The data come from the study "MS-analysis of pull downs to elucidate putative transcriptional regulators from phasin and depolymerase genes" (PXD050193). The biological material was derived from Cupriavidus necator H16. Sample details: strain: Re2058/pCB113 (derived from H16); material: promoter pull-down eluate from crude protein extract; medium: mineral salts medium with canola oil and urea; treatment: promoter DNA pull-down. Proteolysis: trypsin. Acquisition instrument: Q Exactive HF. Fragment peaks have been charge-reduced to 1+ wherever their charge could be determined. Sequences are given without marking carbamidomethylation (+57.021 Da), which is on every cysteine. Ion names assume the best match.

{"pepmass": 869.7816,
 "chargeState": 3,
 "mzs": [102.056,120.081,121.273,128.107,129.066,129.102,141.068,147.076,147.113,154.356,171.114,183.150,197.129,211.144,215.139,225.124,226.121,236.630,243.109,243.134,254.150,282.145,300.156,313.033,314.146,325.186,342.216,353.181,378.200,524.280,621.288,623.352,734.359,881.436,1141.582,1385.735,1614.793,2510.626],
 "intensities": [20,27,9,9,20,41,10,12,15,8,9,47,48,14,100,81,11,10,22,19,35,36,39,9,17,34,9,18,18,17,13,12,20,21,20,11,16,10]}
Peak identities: 102.06 a1; 120.08 F immonium; 129.07 internal-GA; 129.10 y1-H2O; 147.11 y1; 171.11 internal-LG; 183.15 internal-PL-CO; 211.14 internal-PL; 215.14 a2; 225.12 b2-H2O; 243.11 internal-NQ; 243.13 b2; 282.15 b3-H2O; 300.16 b3; 314.15 internal-NQA; 325.19 internal-PLN; 353.18 b4-H2O; 378.20 y4; 524.28 internal-PLNQA; 621.29 y6; 623.35 internal-PLNQAV; 734.36 y7; 881.44 y8; 1141.58 y10; 1614.79 y14
Top hit: ELGAPLNQAVTEDKFLFLNESGSK
Confidence: 90%
Other possibilities: n/a
Formula: C116H183N29O39; Monoisotopic mass: 2606.3228 Da; Precursor mass error: +0.1 ppm; Intensity explained: 78%; Bonds covered: 9 of 23; Protein match: Electron transfer flavoprotein-ubiquinone oxidoreductase (fixC, Q0KC07); Protein's organism: Cupriavidus necator; Observed mass: 2606.323 Da